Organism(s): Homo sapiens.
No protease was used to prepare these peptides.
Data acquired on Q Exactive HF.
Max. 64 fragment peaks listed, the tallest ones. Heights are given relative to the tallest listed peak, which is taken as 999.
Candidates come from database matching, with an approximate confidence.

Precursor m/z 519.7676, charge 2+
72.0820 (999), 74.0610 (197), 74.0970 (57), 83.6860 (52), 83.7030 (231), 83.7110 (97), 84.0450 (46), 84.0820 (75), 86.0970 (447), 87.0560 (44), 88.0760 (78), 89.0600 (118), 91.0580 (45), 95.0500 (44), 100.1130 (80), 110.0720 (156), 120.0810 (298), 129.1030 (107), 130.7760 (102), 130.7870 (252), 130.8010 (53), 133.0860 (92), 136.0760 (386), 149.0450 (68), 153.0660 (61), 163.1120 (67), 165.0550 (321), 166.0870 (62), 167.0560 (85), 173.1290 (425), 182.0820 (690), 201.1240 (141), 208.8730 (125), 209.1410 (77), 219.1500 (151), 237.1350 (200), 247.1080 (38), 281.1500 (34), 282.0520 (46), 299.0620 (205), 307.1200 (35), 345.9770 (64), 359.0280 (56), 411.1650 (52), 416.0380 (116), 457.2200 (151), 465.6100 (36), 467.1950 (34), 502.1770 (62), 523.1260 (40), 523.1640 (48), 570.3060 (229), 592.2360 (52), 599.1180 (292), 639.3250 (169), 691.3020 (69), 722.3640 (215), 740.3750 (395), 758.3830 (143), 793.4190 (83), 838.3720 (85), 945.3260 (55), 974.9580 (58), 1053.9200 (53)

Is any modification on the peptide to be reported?
No, nothing to report.

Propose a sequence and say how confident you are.
HVYGLSTVY, secure

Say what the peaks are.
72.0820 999 imm. V
74.0610 197 imm. T
74.0970 57 n/a
83.6860 52 n/a
83.7030 231 n/a
83.7110 97 n/a
84.0450 46 n/a
84.0820 75 n/a
86.0970 447 imm. L/I
87.0560 44 n/a
88.0760 78 n/a
89.0600 118 n/a
91.0580 45 n/a
95.0500 44 n/a
100.1130 80 n/a
110.0720 156 imm. H
120.0810 298 n/a
129.1030 107 n/a
130.7760 102 n/a
130.7870 252 n/a
130.8010 53 n/a
133.0860 92 n/a
136.0760 386 imm. Y
149.0450 68 n/a
153.0660 61 n/a
163.1120 67 n/a
165.0550 321 n/a
166.0870 62 n/a
167.0560 85 n/a
173.1290 425 internal LS-CO
182.0820 690 y1+
201.1240 141 internal LS
208.8730 125 n/a
209.1410 77 a2+
219.1500 151 n/a
237.1350 200 b2+
247.1080 38 n/a
281.1500 34 y2+
282.0520 46 n/a
299.0620 205 n/a
307.1200 35 n/a
345.9770 64 n/a
359.0280 56 n/a
411.1650 52 n/a
416.0380 116 n/a
457.2200 151 b4+
465.6100 36 n/a
467.1950 34 n/a
502.1770 62 n/a
523.1260 40 n/a
523.1640 48 n/a
570.3060 229 b5+
592.2360 52 n/a
599.1180 292 n/a
639.3250 169 n/a
691.3020 69 n/a
722.3640 215 n/a
740.3750 395 b7-H2O+
758.3830 143 b7+
793.4190 83 n/a
838.3720 85 n/a
945.3260 55 n/a
974.9580 58 n/a
1053.9200 53 n/a